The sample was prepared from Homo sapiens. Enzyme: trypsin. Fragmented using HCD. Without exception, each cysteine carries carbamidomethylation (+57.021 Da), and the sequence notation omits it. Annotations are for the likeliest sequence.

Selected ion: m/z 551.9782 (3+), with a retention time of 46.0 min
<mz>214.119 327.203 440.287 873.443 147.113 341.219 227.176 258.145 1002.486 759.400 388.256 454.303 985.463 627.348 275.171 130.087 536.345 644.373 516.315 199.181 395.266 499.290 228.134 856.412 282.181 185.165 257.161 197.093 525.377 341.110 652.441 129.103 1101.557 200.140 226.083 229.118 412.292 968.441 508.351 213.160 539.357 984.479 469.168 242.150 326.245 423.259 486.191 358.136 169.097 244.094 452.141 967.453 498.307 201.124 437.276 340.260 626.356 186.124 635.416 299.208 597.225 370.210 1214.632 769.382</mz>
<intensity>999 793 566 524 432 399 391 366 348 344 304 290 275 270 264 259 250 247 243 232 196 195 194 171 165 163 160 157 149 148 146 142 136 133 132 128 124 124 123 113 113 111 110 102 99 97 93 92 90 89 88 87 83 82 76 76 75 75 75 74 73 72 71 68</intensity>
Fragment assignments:
| m/z | ion |
|---|---|
| 147.113 | y1 |
| 275.171 | y2 |
| 388.256 | y3 |
| 516.315 | y4 |
| 644.373 | y5 |
| 759.400 | y6 |
| 873.443 | y7 |
| 1002.486 | y8 |
| 1101.557 | y9 |
| 1214.632 | y10 |
| 214.119 | b2 |
| 327.203 | b3 |
| 440.287 | b4 |
| 652.441 | b6 |
| 129.103 | y1-H2O |
| 130.087 | y1-NH3 |
| 257.161 | y2-H2O |
| 258.145 | y2-NH3 |
| 498.307 | y4-H2O |
| 499.290 | y4-NH3 |
| 627.348 | y5-NH3 |
| 856.412 | y7-NH3 |
| 984.479 | y8-H2O |
| 985.463 | y8-NH3 |
| 197.093 | b2-NH3 |
| 423.259 | b4-NH3 |
| 536.345 | b5-NH3 |
| 635.416 | b6-NH3 |
| 186.124 | a2 |
| 299.208 | a3 |
| 412.292 | a4 |
| 185.165 | internal LV-CO |
| 199.181 | internal IL-CO |
| 200.140 | internal NI-CO |
| 201.124 | internal VE-CO |
| 213.160 | internal LV |
| 226.083 | internal EN-H2O |
| 227.176 | internal IL |
| 228.134 | internal NI |
| 229.118 | internal VE |
| 242.150 | internal QL |
| 244.094 | internal EN |
| 326.245 | internal LLV |
| 340.260 | internal ILL |
| 341.219 | internal NIL |
| 358.136 | internal NDQ |
| 370.210 | internal QQL |
| 454.303 | internal NILL |
| 486.191 | internal NDQQ |
Peptide candidates:
1. VNILLVENDQQLQK: confident
Modified residues: none
Chemical formula: C72H124N20O24
Calculated mass: 1652.9097 Da
Matched intensity: 87%
From protein: Long-chain-fatty-acid--CoA ligase ACSBG2 (ACSBG2, Q5FVE4)
Observed mass: 1652.913 Da
Order not shown by the fragments: V1-N2